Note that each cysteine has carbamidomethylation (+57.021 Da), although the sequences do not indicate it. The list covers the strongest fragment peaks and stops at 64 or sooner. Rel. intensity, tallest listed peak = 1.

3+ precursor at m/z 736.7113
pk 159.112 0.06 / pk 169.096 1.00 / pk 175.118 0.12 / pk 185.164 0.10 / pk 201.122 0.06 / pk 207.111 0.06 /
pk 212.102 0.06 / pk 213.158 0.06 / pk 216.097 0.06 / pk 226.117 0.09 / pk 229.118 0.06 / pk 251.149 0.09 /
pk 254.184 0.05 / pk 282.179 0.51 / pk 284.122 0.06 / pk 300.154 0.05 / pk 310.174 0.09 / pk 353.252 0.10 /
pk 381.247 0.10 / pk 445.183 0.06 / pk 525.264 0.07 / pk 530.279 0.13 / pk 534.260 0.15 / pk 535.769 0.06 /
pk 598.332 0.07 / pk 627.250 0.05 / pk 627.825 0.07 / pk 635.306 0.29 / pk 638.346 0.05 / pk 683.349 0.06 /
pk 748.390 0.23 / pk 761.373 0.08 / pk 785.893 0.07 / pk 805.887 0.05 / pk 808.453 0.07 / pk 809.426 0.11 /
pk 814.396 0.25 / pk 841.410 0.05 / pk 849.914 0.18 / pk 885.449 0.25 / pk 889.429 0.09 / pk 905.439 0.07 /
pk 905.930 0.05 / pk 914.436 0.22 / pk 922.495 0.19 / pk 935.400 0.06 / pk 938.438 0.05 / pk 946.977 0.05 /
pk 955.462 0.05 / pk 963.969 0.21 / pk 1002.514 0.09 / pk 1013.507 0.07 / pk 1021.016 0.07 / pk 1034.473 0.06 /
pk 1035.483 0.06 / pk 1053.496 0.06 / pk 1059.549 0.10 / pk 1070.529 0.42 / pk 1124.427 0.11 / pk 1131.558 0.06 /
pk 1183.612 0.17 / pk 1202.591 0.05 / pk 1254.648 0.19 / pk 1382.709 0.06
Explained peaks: y1 +R = 175.118, y5 = 534.260, y6 +T = 635.306, y7 +L = 748.390, y8 +H = 885.449, y9 +Q = 1013.507, y10 +G = 1070.529, y10^2 = 535.769, y11 +L = 1183.612, y12 +A = 1254.648, y12^2 = 627.825, y13 +Q = 1382.709, y15^2 +GM = 785.893, y16^2 +G = 814.396, y17^2 +A = 849.914, y18^2 +E = 914.436, y19^2 +V = 963.969, b2 +PA = 169.096, b3 +I = 282.179, b4 +V = 381.247, b7 +EAG = 638.346, y10-NH3 = 1053.496, y13-NH3^2 = 683.349, y16-NH3^2 = 805.887, y17-NH3^2 = 841.410, y18-H2O^2 = 905.439, y18-NH3^2 = 905.930, y19-NH3^2 = 955.462, a3 = 254.184, a4 = 353.252, internal IV-CO = 185.164, internal VE-CO = 201.122, internal IV = 213.158, internal SQ = 216.097, internal VE = 229.118, internal HL = 251.149, internal VEA = 300.154
Candidate peptides:
1. PAIVEAGGMQALGQHLTGSSQR | firm
Calculated monoisotopic mass: 2207.1117 Da; Bonds covered: 16 of 21; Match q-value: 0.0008; Protein's organism: Sparus aurata

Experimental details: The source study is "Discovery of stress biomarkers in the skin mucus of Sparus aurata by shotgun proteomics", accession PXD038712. Sample organism: Sparus aurata. Sample details: material: skin mucus; treatment: hypoxia. Enzyme: trypsin. Source instrument: Q Exactive.